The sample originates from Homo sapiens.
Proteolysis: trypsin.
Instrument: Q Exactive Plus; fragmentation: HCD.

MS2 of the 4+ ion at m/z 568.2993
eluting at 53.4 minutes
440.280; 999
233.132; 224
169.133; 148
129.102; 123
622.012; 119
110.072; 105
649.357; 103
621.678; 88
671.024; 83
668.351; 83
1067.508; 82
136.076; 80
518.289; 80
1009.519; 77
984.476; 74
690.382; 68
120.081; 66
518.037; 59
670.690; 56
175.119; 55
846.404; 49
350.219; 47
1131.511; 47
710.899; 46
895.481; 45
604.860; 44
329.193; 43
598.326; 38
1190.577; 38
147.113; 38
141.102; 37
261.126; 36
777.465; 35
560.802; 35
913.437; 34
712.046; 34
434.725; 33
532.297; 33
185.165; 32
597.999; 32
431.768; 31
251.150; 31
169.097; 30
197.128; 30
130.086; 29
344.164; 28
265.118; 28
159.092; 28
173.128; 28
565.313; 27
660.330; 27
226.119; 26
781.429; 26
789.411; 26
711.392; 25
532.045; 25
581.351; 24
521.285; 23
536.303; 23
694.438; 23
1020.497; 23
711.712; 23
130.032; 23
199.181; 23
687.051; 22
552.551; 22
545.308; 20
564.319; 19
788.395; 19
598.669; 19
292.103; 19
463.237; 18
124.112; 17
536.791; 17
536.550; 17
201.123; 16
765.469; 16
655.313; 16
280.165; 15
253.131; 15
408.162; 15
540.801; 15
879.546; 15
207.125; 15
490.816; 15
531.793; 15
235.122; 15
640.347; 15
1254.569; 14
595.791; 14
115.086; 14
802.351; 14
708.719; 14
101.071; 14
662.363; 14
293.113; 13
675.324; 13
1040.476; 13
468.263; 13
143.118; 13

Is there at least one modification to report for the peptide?
Yes, it is modified: oxidation on M1 and oxidation on M3.

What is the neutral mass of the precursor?
It comes to 2269.168 Da, via (m/z − 1.00728) × 4.

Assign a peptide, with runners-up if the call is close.
M[Oxidation]IM[Oxidation]ATNRPDTLDPALLRPGR
Chance of being right: 0.99

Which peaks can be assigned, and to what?
175.119,y1
197.128,b2-CH4SO
233.132,a2
261.126,b2
329.193,y3
344.164,b3-CH4SO
408.162,b3
431.768,y8-NH3²⁺
440.280,y8²⁺
468.263,y4-NH3
564.319,y15³⁺
581.351,y5-NH3
597.999,y16³⁺
604.860,y11²⁺
621.678,y17³⁺
622.012,y17³⁺ isotope
670.690,y18³⁺
671.024,y18³⁺ isotope
694.438,y6-NH3
710.899,y13²⁺
765.469,y7-NH3
879.546,y8